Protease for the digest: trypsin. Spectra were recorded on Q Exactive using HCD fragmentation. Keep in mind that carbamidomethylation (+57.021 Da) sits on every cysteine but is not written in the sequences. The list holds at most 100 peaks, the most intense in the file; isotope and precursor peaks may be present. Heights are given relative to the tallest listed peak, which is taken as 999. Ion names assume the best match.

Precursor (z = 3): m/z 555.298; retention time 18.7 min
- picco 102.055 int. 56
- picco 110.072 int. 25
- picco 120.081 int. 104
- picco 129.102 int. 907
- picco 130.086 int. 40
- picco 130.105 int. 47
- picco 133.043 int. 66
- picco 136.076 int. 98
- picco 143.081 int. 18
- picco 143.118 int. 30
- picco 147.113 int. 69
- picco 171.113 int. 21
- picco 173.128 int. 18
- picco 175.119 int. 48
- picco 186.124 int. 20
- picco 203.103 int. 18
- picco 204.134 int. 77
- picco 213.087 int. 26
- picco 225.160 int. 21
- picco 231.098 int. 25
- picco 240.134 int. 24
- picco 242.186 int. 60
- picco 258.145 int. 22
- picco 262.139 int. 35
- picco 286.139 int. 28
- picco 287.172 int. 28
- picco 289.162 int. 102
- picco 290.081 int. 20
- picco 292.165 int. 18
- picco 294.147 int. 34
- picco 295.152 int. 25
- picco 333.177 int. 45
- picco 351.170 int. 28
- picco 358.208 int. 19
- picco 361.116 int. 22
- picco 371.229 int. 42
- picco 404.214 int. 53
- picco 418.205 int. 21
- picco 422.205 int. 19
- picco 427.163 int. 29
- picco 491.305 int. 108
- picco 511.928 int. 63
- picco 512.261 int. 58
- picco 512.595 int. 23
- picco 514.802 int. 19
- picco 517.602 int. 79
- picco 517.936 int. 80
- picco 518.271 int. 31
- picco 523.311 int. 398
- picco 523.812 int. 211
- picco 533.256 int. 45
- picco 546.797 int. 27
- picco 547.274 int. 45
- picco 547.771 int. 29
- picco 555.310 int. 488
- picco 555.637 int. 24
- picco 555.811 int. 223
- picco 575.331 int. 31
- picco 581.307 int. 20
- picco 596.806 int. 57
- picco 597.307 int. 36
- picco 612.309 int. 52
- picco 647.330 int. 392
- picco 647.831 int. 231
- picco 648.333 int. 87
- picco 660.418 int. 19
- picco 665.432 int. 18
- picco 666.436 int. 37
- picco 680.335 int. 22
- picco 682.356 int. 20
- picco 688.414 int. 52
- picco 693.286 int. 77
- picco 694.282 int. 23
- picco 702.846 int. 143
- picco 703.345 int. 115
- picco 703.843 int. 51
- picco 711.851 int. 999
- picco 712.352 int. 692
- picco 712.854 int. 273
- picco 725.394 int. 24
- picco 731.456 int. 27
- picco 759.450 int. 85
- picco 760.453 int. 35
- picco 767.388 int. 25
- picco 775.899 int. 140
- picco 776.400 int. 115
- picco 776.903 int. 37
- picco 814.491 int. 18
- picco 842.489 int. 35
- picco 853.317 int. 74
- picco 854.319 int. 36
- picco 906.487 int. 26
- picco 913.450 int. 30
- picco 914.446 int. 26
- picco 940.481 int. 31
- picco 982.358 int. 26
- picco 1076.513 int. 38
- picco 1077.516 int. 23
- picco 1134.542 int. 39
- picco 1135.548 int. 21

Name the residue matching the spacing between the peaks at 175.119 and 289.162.
With a residue mass of 114.043, asparagine (N) matches the gap of 114.043.

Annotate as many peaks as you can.
175.119: y1
289.162: y2
418.205: y3
547.274: y8(2+)
596.806: y9(2+)
647.330: y10(2+)
711.851: y11(2+)
775.899: y12(2+)
517.602: y12(3+)
242.186: b2
371.229: b3
913.450: y7-NH3
1076.513: y8-NH3
702.846: y11-H2O(2+)
767.388: y12-NH3(2+)
225.160: b2-NH3
102.055: imm. E
136.076: imm. Y
517.936: y12(3+) M+1
518.271: y12(3+) M+2
547.771: y8(2+) M+1
597.307: y9(2+) M+1
647.831: y10(2+) M+1
648.333: y10(2+) M+2
703.345: y11-H2O(2+) M+1
703.843: y11-H2O(2+) M+2
712.352: y11(2+) M+1
712.854: y11(2+) M+2
776.400: y12(2+) M+1
776.903: y12(2+) M+2
914.446: y7-NH3 M+1
1077.516: y8-NH3 M+1

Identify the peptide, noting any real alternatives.
LKETVYNLREENR
Chance of being right: 0.99